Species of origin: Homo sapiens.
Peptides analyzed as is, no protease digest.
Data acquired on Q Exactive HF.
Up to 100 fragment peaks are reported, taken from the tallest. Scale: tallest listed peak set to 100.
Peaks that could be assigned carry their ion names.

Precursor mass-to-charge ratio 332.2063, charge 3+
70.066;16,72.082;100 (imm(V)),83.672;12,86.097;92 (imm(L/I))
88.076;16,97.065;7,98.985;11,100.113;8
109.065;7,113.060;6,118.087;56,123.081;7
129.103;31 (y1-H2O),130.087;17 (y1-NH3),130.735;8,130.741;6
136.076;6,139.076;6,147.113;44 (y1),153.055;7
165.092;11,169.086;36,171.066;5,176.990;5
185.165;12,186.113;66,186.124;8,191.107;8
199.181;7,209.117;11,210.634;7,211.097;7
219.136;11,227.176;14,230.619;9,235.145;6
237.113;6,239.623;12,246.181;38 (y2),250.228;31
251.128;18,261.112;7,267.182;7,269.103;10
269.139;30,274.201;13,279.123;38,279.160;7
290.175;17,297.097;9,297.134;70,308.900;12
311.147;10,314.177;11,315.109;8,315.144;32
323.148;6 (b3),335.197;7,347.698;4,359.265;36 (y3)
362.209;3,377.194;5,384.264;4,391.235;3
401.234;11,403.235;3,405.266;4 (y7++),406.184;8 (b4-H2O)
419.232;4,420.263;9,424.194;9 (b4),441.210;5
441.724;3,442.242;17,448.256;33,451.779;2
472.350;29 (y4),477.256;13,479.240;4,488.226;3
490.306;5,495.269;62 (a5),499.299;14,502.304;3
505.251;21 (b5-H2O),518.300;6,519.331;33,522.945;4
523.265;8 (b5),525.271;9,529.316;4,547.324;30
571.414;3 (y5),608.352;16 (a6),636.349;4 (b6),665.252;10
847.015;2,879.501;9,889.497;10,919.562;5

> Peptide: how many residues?
9 residues in total.

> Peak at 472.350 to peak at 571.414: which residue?
Gap 99.064: valine (V), residue mass 99.068.

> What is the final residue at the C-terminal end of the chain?
Lysine, symbol K.

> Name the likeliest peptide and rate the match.
GQHTVLLVK
Match probability: 99%
Other candidates: nothing close

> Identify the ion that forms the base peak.
mz=72.082; ion=imm(V); description=the immonium ion of valine